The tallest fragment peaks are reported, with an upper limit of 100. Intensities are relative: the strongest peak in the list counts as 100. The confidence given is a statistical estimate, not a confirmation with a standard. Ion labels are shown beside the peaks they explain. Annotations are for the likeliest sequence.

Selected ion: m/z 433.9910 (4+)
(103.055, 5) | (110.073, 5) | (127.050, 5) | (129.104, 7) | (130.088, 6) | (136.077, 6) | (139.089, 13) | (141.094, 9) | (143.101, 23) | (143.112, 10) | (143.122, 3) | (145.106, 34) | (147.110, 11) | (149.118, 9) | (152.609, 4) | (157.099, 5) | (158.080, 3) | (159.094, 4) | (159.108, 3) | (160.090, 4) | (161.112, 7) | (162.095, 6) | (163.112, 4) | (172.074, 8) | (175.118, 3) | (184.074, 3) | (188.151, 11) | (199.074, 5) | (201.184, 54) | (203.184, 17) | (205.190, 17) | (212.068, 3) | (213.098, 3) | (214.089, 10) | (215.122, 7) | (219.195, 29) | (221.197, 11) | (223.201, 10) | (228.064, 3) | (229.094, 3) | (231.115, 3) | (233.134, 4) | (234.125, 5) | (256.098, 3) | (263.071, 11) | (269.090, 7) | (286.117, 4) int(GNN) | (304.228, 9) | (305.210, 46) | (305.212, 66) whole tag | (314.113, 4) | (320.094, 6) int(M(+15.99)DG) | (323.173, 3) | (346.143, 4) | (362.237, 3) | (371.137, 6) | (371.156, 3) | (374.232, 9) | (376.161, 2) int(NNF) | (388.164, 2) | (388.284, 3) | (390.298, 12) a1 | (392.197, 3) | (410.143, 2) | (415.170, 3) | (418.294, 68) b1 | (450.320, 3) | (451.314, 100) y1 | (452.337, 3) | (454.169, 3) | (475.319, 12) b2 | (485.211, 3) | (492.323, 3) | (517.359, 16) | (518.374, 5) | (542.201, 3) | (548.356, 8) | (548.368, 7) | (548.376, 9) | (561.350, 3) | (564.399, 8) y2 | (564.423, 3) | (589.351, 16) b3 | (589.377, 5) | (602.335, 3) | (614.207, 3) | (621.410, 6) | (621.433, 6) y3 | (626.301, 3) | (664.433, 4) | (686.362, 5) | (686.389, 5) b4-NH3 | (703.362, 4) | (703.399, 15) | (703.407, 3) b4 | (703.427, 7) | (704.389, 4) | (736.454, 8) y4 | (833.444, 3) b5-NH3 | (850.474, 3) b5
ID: (+304.21)-IGNNFM(+15.99)DGLK(+304.21) (99%)
Chemical formula: C62[13C]14H125N19[15N]2O22S
Calculated monoisotopic mass: 1731.9439 Da
Precursor error: -5.2 ppm
Matched intensity: 33%
Bonds covered: 9 of 9
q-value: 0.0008
Measured neutral mass: 1731.935 Da
Stretches of unproven order: none

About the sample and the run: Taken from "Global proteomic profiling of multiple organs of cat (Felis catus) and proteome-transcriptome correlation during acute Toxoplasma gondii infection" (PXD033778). The sample comes from Felis catus. Sample conditions: time: 7 days post-infection. The digest was prepared with trypsin. Instrument | TripleTOF 5600.